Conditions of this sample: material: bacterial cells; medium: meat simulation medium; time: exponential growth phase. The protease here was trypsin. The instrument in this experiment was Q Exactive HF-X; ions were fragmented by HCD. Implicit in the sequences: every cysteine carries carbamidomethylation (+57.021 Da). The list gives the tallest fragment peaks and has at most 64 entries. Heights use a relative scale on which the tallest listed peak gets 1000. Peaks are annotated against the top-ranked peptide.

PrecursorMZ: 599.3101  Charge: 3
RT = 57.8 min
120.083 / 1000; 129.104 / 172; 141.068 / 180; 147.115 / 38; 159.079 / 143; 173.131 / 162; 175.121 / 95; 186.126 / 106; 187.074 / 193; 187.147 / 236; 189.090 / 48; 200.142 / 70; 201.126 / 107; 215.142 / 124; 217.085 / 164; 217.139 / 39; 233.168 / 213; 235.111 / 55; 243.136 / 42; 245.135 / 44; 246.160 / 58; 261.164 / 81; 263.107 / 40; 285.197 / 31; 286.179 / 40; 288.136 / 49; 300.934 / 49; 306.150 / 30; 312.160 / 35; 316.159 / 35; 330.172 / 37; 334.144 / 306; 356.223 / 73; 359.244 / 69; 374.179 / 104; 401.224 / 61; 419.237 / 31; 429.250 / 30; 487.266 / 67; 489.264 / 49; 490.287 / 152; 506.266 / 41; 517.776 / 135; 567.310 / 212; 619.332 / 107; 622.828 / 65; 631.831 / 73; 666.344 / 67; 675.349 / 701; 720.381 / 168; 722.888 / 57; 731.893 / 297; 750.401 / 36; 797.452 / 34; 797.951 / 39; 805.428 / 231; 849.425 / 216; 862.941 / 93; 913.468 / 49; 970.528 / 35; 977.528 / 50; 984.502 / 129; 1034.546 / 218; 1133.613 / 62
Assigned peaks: y1 +R at 175.121, y2 +A at 246.160, y3 +L at 359.244, y4 +M at 490.287, y5 +E at 619.332, y6 +T at 720.381, y7 +E at 849.425, y8 +K at 977.528, y8^2+ at 489.264, y9 +G at 1034.546, y9^2+ at 517.776, y10 +V at 1133.613, y10^2+ at 567.310, y11^2+ +E at 631.831, y12^2+ +S at 675.349, y13^2+ +L at 731.893, y14^2+ +F at 805.428, y15^2+ +D at 862.941, b2 +AD at 187.074, b3 +F at 334.144, y11-18^2+ at 622.828, y12-18^2+ at 666.344, y13-18^2+ at 722.888, a2 at 159.079, a3 at 306.150, internal LS-28 at 173.131, internal GK at 186.126, internal SE-28 at 189.090, internal LS at 201.126, internal SE at 217.085, internal ML-28 at 217.139, internal FL-28 at 233.168, internal DF-28 at 235.111, internal ML at 245.135, internal FL at 261.164, internal DF at 263.107, internal VGK at 285.197, internal LSE-18 at 312.160, internal LSE at 330.172, internal EML at 374.179, immonium F at 120.083
Best hit: ADFLSEVGKETEMLAR [99%]
Modified residues: none
Elemental formula: C77H126N20O27S
Matched intensity: 79%
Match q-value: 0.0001
Observed mass: 1794.908 Da
Order not shown by the fragments: none